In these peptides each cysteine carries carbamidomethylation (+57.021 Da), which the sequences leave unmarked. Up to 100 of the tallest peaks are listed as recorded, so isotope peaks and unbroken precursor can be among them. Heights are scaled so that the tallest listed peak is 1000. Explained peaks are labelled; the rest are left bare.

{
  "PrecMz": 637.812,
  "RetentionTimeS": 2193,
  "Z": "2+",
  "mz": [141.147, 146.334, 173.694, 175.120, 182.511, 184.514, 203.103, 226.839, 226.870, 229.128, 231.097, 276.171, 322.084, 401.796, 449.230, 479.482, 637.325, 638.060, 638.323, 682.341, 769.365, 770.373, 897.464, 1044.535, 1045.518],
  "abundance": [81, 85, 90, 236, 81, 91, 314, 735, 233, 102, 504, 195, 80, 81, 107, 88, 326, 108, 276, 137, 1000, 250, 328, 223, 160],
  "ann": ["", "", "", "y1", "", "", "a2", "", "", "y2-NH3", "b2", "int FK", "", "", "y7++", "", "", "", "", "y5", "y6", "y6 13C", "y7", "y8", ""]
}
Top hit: TEFKSCYLAR, 99%
Calculated mass: 1273.6125 Da | Bond coverage: 5 of 9 | Observed mass: 1273.609 Da | Termini: one end was not made by the enzyme | Order taken from the database: T1-E2, C6-A9

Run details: Sample: Equus caballus. Sample conditions: health: non-pregnant; time: day 14 post-ovulation. Cleavage enzyme: trypsin. Fragmentation was carried out by HCD.